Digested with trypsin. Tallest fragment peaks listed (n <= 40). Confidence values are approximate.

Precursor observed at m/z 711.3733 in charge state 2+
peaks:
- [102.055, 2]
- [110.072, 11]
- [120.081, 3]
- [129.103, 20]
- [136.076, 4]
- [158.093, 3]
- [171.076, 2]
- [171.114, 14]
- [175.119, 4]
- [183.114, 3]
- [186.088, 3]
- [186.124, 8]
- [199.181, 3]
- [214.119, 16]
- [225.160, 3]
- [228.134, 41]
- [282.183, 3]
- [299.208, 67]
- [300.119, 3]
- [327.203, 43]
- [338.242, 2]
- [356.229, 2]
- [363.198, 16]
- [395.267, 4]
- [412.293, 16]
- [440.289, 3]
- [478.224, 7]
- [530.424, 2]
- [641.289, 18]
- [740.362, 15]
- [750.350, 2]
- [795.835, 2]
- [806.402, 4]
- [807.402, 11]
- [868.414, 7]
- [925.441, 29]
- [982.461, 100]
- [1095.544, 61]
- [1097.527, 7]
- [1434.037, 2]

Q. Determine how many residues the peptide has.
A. Peptide length = 14 residues.

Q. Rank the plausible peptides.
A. LGGVLGGQVYDSTR - secure

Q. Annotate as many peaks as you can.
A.
175.119,y1
363.198,y3
478.224,y4
641.289,y5
740.362,y6
868.414,y7
925.441,y8
982.461,y9
1095.544,y10
171.114,b2
228.134,b3
327.203,b4
440.289,b5
158.093,y1-NH3
299.208,a4
412.293,a5
186.088,int. GQ
214.119,int. GGV
136.076,immonium Y

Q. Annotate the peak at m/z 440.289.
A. m/z 440.289 corresponds to b5, i.e. the first 5 residues (LGGVL), charge 1+.

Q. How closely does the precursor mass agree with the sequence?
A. That is an error of +0.7 ppm, since the calculated m/z is 711.3728.